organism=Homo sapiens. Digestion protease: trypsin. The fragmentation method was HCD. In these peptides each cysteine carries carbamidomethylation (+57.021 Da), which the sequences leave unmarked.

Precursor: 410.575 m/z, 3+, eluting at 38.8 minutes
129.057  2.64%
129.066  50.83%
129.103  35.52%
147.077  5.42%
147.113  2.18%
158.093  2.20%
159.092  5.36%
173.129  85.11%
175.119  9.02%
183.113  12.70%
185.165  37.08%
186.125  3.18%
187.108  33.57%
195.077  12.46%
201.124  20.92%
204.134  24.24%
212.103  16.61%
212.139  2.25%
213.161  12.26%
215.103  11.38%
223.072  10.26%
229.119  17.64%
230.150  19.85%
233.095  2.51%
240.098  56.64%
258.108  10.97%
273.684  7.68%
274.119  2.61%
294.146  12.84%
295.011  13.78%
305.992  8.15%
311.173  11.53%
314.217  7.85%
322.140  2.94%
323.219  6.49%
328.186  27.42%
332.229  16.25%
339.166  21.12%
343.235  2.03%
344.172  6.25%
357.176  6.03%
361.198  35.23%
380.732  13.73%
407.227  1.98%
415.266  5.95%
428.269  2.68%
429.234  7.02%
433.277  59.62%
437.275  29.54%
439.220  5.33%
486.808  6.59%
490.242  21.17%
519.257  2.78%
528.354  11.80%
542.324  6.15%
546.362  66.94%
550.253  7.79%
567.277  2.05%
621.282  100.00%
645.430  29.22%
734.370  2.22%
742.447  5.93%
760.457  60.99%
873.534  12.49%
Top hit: EQVLDVLTKGK (99%)
Molecular formula: C54H96N14O18 | Calculated monoisotopic mass: 1228.7027 Da | Matched intensity: 61% | From protein: NAD-capped RNA hydrolase NUDT12 (NUDT12, Q9BQG2) | Location: 425-435 | Species: Homo sapiens | Measured neutral mass: 1228.703 Da | Order taken from the database: E1-Q2
Ions assigned:
129.057  2.64% (?)
129.066  50.83% (?)
129.103  35.52% (y(1)-H2O)
147.077  5.42% (?)
147.113  2.18% (y(1))
158.093  2.20% (?)
159.092  5.36% (?)
173.129  85.11% (?)
175.119  9.02% (?)
183.113  12.70% (?)
185.165  37.08% (internal VL-CO)
186.125  3.18% (y(2)-H2O)
187.108  33.57% (y(2)-NH3)
195.077  12.46% (?)
201.124  20.92% (internal LD-CO)
204.134  24.24% (y(2))
212.103  16.61% (?)
212.139  2.25% (internal TK-H2O)
213.161  12.26% (internal VL)
215.103  11.38% (internal DV)
223.072  10.26% (?)
229.119  17.64% (internal LD)
230.150  19.85% (internal TK)
233.095  2.51% (?)
240.098  56.64% (b(2)-H2O)
258.108  10.97% (b(2))
273.684  7.68% (y(5)++)
274.119  2.61% (?)
294.146  12.84% (?)
295.011  13.78% (?)
305.992  8.15% (?)
311.173  11.53% (?)
314.217  7.85% (y(6)-H2O++)
322.140  2.94% (?)
323.219  6.49% (y(6)++)
328.186  27.42% (internal VLD)
332.229  16.25% (y(3))
339.166  21.12% (b(3)-H2O)
343.235  2.03% (internal LTK)
344.172  6.25% (?)
357.176  6.03% (b(3))
361.198  35.23% (?)
380.732  13.73% (y(7)++)
407.227  1.98% (?)
415.266  5.95% (y(4)-H2O)
428.269  2.68% (y(8)-H2O++)
429.234  7.02% (internal DVLT)
433.277  59.62% (y(4))
437.275  29.54% (y(8)++)
439.220  5.33% (?)
486.808  6.59% (y(9)++)
490.242  21.17% (?)
519.257  2.78% (?)
528.354  11.80% (y(5)-H2O)
542.324  6.15% (y(10)-NH3++)
546.362  66.94% (y(5))
550.253  7.79% (?)
567.277  2.05% (b(5)-H2O)
621.282  100.00% (?)
645.430  29.22% (y(6))
734.370  2.22% (?)
742.447  5.93% (y(7)-H2O)
760.457  60.99% (y(7))
873.534  12.49% (y(8))